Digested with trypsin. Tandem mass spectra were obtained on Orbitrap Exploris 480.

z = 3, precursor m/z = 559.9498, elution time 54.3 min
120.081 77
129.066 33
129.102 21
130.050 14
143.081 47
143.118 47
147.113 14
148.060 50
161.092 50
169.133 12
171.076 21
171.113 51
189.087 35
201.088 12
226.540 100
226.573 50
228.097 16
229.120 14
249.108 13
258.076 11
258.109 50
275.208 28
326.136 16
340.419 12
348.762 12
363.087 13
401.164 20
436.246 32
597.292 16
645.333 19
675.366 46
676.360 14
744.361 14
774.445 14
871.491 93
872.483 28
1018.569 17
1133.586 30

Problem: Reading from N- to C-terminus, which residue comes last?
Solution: That is lysine (K).

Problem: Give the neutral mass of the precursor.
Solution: 1676.828 Da = 3 × (m/z − 1.00728).

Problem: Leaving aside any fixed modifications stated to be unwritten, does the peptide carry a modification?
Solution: Negative.

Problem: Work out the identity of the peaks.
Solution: [(871.49, "y8"), (120.08, "immonium F"), (171.11, "int GL"), (258.11, "int GAE"), (161.09, "a2"), (143.12, "int GL-CO"), (675.37, "y6"), (189.09, "b2"), (129.07, "int GA"), (436.25, "y8++"), (1133.59, "y10"), (275.21, "y2"), (129.10, "y1-H2O"), (171.08, "b2-H2O"), (597.29, "int PVDGLD"), (228.10, "b3-H2O"), (229.12, "int EV"), (147.11, "y1"), (201.09, "int AE")]

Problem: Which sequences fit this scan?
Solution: STGAEVDFPVDGLDKK
Estimated probability: 0.99

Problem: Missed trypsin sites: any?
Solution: Missed sites: 1, after K15.

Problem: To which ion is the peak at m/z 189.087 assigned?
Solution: Assignment for m/z 189.087: b2, i.e. the first 2 residues (ST), charge 1+.

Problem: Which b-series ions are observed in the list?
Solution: b2.